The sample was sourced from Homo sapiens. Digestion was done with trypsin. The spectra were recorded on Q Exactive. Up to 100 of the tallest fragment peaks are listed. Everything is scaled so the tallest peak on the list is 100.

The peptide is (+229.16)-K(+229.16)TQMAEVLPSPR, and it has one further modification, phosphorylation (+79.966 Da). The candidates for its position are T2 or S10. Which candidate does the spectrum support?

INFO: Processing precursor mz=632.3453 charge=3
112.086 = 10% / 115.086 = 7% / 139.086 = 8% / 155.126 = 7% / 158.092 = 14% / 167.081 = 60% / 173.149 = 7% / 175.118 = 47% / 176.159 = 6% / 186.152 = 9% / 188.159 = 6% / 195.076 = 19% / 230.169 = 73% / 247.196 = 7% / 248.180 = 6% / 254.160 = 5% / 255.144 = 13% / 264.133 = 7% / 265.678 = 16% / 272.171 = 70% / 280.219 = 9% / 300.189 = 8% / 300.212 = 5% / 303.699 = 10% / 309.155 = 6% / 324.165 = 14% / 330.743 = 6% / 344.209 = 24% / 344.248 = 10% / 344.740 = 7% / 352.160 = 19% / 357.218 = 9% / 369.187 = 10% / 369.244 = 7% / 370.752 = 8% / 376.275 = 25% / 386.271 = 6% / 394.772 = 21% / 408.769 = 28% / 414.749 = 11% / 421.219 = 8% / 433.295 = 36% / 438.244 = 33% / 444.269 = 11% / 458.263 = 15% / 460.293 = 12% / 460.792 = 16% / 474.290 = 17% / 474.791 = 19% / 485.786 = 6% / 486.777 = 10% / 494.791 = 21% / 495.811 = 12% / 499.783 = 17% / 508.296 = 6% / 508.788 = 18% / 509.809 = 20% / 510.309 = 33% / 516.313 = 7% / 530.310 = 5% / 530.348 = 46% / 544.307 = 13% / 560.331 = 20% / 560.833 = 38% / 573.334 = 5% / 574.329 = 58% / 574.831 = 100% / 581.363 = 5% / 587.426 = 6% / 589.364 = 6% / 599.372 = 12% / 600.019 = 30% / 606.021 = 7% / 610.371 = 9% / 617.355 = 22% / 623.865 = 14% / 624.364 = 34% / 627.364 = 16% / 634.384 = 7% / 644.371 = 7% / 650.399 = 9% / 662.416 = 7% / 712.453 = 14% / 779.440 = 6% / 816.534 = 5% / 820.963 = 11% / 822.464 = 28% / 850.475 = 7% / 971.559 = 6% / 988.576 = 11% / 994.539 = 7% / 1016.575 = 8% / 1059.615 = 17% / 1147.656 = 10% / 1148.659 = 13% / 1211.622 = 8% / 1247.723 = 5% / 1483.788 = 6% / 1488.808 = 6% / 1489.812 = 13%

site: S10 | peptide: (+229.16)-K(+229.16)TQMAEVLPS(+79.97)PR. The signal assigned to b3^2 at 408.769, b5^2 at 509.809 and b6^2 at 574.329 is compatible with S10 and not with T2.

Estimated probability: 0.99
Matched peaks:
175.118  y1
272.171  y2
587.426  b1
344.740  b2^2
816.534  b3
408.769  b3^2
474.290  b4^2
509.809  b5^2
1147.656  b6
574.329  b6^2
623.865  b7^2
158.092  y1-NH3
254.160  y2-H2O
255.144  y2-NH3
438.244  y4-H3PO4
650.399  y6-H3PO4
779.440  y7-H3PO4
850.475  y8-H3PO4
112.086  imm R-NH3
230.169  cleaved tag
474.791  b4^2 isotope
1148.659  b6 isotope